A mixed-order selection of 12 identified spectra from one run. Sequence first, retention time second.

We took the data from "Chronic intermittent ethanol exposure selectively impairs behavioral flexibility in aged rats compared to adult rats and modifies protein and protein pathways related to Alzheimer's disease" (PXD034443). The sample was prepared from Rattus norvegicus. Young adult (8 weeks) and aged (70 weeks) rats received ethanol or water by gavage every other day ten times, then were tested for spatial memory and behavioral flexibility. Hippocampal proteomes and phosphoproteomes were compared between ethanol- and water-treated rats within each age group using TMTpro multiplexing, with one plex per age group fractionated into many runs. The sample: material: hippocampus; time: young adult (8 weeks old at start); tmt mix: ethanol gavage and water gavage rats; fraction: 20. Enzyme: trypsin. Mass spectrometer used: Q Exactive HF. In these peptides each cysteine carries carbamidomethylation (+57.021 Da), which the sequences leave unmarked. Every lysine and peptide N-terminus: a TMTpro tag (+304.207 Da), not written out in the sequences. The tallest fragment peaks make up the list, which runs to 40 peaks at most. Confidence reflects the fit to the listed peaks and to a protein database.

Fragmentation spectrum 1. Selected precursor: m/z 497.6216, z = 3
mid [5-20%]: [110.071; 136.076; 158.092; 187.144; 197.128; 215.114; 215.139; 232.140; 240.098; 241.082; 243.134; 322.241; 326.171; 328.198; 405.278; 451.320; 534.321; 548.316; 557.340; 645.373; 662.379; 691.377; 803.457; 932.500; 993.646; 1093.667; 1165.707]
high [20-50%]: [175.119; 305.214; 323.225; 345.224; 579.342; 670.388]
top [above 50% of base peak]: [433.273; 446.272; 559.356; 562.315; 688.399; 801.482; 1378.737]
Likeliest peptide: QEQLELTLGR
Conf.: firm
Peak labels:
mz,ion
158.092,y1-17
175.119,y1
187.144,int. LT-28
197.128,int. LT-18
215.114,y2-17
215.139,int. LT
232.140,y2
243.134,int. LE
305.214,cleaved tag
328.198,y3-17
345.224,y3
405.278,a1
433.273,b1
446.272,y4
534.321,a2
559.356,y5
562.315,b2
662.379,a3
670.388,y6-18
688.399,y6
801.482,y7
803.457,b4
932.500,b5
Recorded at 61.4 min

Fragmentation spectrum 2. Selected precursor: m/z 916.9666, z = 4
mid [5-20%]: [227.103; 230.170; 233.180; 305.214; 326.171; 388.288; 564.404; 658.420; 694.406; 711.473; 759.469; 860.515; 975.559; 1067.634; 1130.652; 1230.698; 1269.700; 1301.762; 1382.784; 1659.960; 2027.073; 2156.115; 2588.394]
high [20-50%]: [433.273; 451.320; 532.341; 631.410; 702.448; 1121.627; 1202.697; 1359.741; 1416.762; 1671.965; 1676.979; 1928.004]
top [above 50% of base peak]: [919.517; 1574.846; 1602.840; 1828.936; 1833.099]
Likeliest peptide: DTNKYEGWPEVVEMEGCIPQKQD
Conf.: firm
Peak labels:
mz,ion
305.214,cleaved tag
326.171,int. PEV
658.420,int. PQK
694.406,y3
919.517,y5
1067.634,b4
1202.697,a5
1230.698,b5
1359.741,b6
1416.762,b7
1574.846,a8
1602.840,b8
1828.936,b10
1928.004,b11
2027.073,b12
2156.115,b13
Probable second peptide in the scan: QVVAGTNFFIK (2+, m/z 916.55): y1 451.320, b2 532.341, y2 564.404, b3 631.410, b4 702.448, y3 711.473, b5 759.469, b6 860.515, b8 1121.627, y7 1130.652
Recorded at 79.2 min

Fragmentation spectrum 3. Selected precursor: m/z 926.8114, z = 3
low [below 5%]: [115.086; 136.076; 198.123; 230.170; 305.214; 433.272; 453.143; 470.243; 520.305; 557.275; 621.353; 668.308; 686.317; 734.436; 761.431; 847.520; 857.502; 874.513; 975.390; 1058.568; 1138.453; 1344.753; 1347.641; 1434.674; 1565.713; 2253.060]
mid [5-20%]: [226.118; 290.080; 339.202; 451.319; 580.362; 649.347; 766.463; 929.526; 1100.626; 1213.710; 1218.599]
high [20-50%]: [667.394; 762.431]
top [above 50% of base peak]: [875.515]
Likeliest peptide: QSEIIPQLMSECEYVSEK
Conf.: firm
Peak labels:
mz,ion
136.076,imm Y
198.123,int. PQ-28
226.118,int. PQ
290.080,int. EC
305.214,cleaved tag
339.202,int. IPQ
433.272,b1
451.319,y1
453.143,int. CEY
470.243,int. PQLM
520.305,b2
557.275,int. PQLMS
580.362,y2
621.353,a3
649.347,b3
667.394,y3
686.317,int. PQLMSE
734.436,a4
762.431,b4
766.463,y4
847.520,a5
857.502,b5-18
875.515,b5
929.526,y5
1058.568,y6
1100.626,b7
1213.710,b8
1218.599,y7
1344.753,b9
1347.641,y8
1434.674,y9
1565.713,y10
Recorded at 85.0 min

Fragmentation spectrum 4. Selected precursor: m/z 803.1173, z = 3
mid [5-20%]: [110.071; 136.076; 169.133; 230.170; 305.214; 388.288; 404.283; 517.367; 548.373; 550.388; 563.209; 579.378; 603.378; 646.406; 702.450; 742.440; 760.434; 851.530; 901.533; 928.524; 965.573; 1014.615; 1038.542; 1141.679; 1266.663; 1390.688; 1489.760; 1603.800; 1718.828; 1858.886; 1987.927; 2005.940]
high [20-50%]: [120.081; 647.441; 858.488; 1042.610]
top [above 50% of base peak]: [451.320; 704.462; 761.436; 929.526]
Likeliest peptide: VLEDPAIVGDENFGPVK
Conf.: firm
Peak labels:
mz,ion
120.081,imm F
305.214,cleaved tag
404.283,b1
451.320,y1
517.367,b2
550.388,y2
646.406,b3
647.441,y3
704.462,y4
761.436,b4
851.530,y5
858.488,b5
901.533,a6
929.526,b6
965.573,y6
1014.615,a7
1042.610,b7
1141.679,b8
1266.663,y9
Recorded at 85.9 min

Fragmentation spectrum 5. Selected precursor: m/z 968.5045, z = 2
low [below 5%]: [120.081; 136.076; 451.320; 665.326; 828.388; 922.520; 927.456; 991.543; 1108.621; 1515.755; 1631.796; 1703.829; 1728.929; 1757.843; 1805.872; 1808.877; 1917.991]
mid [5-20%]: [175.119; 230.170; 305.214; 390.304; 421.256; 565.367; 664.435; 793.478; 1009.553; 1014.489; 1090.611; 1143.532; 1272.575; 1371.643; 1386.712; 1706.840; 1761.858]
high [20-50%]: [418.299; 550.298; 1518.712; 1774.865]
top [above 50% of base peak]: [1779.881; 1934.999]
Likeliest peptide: IFVEESVYDEFVR
Conf.: firm
Peak labels:
mz,ion
120.081,imm F
136.076,imm Y
175.119,y1
305.214,cleaved tag
390.304,a1
418.299,b1
421.256,y3
550.298,y4
565.367,b2
664.435,b3
665.326,y5
793.478,b4
828.388,y6
922.520,b5
927.456,y7
991.543,b6-18
1009.553,b6
1014.489,y8
1090.611,b7-18
1108.621,b7
1143.532,y9
1272.575,y10
1371.643,y11
1386.712,b9
1515.755,b10
1518.712,y12
Recorded at 92.6 min

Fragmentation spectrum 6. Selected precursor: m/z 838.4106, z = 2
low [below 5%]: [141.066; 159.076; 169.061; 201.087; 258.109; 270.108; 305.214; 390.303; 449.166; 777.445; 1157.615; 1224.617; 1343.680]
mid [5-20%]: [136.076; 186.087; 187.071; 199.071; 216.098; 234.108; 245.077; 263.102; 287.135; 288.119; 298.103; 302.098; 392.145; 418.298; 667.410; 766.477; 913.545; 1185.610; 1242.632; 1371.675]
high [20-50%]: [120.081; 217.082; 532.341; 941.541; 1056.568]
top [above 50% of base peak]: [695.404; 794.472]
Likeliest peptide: LNYVFDEGEANT
Conf.: firm
Peak labels:
mz,ion
120.081,imm F
136.076,imm Y
159.076,int. EG-28
169.061,int. EG-18
186.087,int. AN
187.071,int. EG
201.087,int. EA
216.098,y2-18
217.082,y2-17
234.108,y2
245.077,int. DE
258.109,int. GEA
263.102,int. FD
287.135,y3-18
288.119,y3-17
302.098,int. DEG
305.214,cleaved tag
390.303,a1
392.145,int. FDE
418.298,b1
449.166,int. FDEG
532.341,b2
667.410,a3
695.404,b3
766.477,a4
777.445,b4-17
794.472,b4
913.545,a5
941.541,b5
1056.568,b6
1157.615,a7
1185.610,b7
1224.617,b8-18
1242.632,b8
1343.680,a9
1371.675,b9
Recorded at 86.2 min

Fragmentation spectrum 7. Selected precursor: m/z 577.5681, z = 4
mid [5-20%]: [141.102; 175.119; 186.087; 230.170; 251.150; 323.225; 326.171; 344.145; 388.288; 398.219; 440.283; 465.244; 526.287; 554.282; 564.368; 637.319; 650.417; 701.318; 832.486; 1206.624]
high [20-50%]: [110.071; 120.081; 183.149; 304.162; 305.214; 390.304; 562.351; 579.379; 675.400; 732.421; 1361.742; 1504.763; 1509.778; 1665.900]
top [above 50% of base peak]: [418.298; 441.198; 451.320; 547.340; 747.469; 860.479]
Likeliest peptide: LEQGQPIDDLM(ox)PAQK
Conf.: firm
Peak labels:
mz,ion
186.087,int. QG
305.214,cleaved tag
326.171,int. PID
344.145,int. IDD
390.304,a1
418.298,b1
441.198,int. PIDD
451.320,y1
547.340,b2
554.282,int. PIDDL
562.351,y2-17
579.379,y2
650.417,y3
675.400,b3
701.318,int. PIDDLM(ox)
732.421,b4
747.469,y4
832.486,a5
860.479,b5
Recorded at 65.6 min

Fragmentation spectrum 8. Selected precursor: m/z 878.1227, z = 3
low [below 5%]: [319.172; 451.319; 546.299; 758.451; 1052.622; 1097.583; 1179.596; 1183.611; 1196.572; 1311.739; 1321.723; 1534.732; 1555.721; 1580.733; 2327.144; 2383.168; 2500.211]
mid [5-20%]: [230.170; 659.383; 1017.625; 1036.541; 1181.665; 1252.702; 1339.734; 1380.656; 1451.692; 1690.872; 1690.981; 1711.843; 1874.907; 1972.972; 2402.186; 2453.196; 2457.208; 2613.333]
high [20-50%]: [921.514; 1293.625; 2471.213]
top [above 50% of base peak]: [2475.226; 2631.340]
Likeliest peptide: GKEEEASPCDYVLQVSGR
Conf.: firm
Peak labels:
mz,ion
319.172,y3
546.299,y5
659.383,y6
758.451,y7
921.514,y8
1036.541,y9
1052.622,b4
1181.665,b5
1196.572,y10
1252.702,b6
1293.625,y11
1311.739,a7
1321.723,b7-18
1339.734,b7
1380.656,y12
1451.692,y13
1580.733,y14
1711.843,b10
1874.907,b11
Recorded at 57.3 min

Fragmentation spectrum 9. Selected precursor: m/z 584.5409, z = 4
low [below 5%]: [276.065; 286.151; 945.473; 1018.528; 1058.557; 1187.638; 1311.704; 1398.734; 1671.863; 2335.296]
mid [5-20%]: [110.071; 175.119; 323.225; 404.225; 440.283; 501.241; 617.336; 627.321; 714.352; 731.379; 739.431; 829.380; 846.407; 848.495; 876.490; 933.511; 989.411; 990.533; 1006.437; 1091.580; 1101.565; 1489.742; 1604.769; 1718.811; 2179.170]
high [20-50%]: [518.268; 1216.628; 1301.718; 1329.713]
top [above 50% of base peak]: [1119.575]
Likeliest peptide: TGIYHGGEPLCDNVNTQR
Conf.: firm
Peak labels:
mz,ion
110.071,imm H
175.119,y1
276.065,int. CD
286.151,y2-17
404.225,y3
501.241,y4-17
518.268,y4
617.336,y5
714.352,y6-17
731.379,y6
739.431,b4
829.380,y7-17
846.407,y7
848.495,a5
876.490,b5
933.511,b6
989.411,y8-17
990.533,b7
1006.437,y8
1091.580,a8
1101.565,b8-18
1119.575,b8
1216.628,b9
1301.718,a10
1311.704,b10-18
1329.713,b10
1489.742,b11
1604.769,b12
1718.811,b13
Recorded at 32.4 min

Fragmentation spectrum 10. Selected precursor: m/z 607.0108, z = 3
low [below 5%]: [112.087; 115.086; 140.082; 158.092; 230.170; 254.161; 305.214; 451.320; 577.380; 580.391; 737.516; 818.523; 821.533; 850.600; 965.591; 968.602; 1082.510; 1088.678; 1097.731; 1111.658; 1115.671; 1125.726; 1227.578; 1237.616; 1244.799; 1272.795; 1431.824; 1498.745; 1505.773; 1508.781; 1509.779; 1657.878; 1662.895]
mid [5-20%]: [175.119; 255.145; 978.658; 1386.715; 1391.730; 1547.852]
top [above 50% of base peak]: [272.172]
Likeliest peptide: KLQFFCDPR
Conf.: firm
Peak labels:
mz,ion
112.087,imm R-17
158.092,y1-17
175.119,y1
254.161,y2-18
255.145,y2-17
272.172,y2
305.214,cleaved tag
737.516,b1
850.600,b2
978.658,b3
1082.510,y8
1097.731,a4
1125.726,b4
1244.799,a5
1272.795,b5
1547.852,b7
Recorded at 60.0 min

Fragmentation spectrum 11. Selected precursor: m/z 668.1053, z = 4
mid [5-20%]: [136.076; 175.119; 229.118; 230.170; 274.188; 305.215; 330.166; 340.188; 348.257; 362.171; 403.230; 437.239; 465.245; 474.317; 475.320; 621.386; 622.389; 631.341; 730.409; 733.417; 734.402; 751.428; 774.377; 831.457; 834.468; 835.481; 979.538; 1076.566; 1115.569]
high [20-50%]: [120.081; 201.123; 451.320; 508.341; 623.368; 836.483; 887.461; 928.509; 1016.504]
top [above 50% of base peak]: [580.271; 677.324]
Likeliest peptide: CDPPLEVTDLFVDIQDGK
Conf.: firm
Peak labels:
mz,ion
120.081,imm F
201.123,int. VT
229.118,int. EV
305.215,cleaved tag
330.166,int. EVT
340.188,int. PLE
362.171,int. FVD
437.239,int. PPLE
451.320,y1
465.245,b1
508.341,y2
580.271,b2
623.368,y3
677.324,b3
733.417,y4-18
734.402,y4-17
751.428,y4
774.377,b4
887.461,b5
979.538,y6
1016.504,b6
1115.569,b7
Recorded at 100.2 min

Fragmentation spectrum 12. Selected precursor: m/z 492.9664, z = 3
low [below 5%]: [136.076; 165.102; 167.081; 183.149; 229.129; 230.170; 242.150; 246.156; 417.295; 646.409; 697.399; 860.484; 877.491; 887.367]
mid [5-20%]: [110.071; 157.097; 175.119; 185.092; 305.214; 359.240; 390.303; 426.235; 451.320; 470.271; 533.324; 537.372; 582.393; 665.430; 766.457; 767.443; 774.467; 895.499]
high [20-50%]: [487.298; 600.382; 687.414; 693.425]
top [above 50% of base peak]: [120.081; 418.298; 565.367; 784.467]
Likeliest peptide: LFQPSIQLAR
Conf.: firm
Peak labels:
mz,ion
120.081,imm F
157.097,int. PS-28
167.081,int. PS-18
175.119,y1
185.092,int. PS
229.129,y2-17
242.150,int. IQ
246.156,y2
305.214,cleaved tag
359.240,y3
390.303,a1
418.298,b1
426.235,int. QPSI
470.271,y4-17
487.298,y4
537.372,a2
565.367,b2
600.382,y5
665.430,a3
687.414,y6
693.425,b3
766.457,y7-18
767.443,y7-17
784.467,y7
860.484,b5-17
895.499,y8-17
Recorded at 76.5 min